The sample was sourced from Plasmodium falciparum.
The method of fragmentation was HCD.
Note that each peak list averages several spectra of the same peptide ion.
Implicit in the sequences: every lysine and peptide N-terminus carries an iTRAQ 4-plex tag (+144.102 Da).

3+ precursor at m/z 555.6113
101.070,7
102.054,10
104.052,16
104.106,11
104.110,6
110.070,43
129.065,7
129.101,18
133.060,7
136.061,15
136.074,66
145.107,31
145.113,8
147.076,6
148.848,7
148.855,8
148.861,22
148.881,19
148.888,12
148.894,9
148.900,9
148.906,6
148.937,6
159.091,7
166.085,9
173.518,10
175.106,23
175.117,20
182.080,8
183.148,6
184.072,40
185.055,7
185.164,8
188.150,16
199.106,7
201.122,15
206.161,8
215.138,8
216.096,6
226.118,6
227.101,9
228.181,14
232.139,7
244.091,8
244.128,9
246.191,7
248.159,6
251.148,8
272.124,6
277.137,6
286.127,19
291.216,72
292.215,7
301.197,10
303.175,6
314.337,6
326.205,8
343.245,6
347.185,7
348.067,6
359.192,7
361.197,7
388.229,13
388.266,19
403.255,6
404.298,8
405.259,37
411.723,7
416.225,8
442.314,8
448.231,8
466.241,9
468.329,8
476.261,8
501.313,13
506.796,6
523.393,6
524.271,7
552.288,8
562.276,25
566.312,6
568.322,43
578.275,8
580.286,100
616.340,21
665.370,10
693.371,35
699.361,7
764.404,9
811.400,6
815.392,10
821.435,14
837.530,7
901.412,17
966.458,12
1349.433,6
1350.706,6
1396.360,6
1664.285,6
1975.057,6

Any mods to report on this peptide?
Nope.

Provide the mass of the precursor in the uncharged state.
In daltons, 1663.812, from (m/z − 1.00728) × 3.

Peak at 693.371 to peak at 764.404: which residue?
Delta = 71.033; match: alanine (A) (residue mass 71.037).

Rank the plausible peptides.
SFSNIASDMYNK
Est. probability: 99%

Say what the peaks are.
104.052 (imm M); 136.074 (imm Y); 145.107 (cleaved tag); 232.139 (b1); 291.216 (y1); 292.215 (y1 M+1); 361.197 (b2-H2O); 388.229 (y2-NH3); 405.259 (y2); 448.231 (b3-H2O); 466.241 (b3); 552.288 (a4); 562.276 (b4-H2O); 568.322 (y3); 580.286 (b4); 665.370 (a5); 693.371 (b5); 699.361 (y4); 764.404 (b6); 901.412 (y6); 966.458 (b8)

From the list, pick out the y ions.
y1, y2, y3, y4 and y6.